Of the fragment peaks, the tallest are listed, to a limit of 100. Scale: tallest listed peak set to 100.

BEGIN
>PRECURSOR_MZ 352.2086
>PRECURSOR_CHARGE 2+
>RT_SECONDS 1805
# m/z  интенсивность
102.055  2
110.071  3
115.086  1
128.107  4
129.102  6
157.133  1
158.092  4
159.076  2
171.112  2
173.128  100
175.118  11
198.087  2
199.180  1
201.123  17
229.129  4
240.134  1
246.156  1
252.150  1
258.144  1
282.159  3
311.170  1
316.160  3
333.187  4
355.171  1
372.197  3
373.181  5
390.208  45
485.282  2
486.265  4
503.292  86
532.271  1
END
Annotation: a2 (173.13) | y5 (503.29) | y4 (390.21) | b2 (201.12) | y1 (175.12) | y4-NH3 (373.18) | y5-NH3 (486.27) | y1-NH3 (158.09) | y3 (333.19) | y2-NH3 (229.13) | y3-NH3 (316.16) | y4-H2O (372.20) | internal IG (171.11) | y5-H2O (485.28) | internal SA (159.08) | y5++ (252.15) | internal IGS (258.14) | internal IGS-H2O (240.13) | y2 (246.16)
Hits:
1) SIIGSAR (confidence 98%)
Mods: none; Chemical formula: C29H54N10O10; Monoisotopic mass: 702.4024 Da; Intensity explained: 92%; Bonds covered: 5 of 6; Protein's organism: Homo sapiens; Observed mass: 702.403 Da; Residues the ladder does not order: S1-I2

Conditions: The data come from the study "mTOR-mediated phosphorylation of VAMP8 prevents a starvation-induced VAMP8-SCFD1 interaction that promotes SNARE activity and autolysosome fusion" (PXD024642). organism=Homo sapiens. Protease used: trypsin. Acquisition details: instrument LTQ Orbitrap, fragmentation HCD.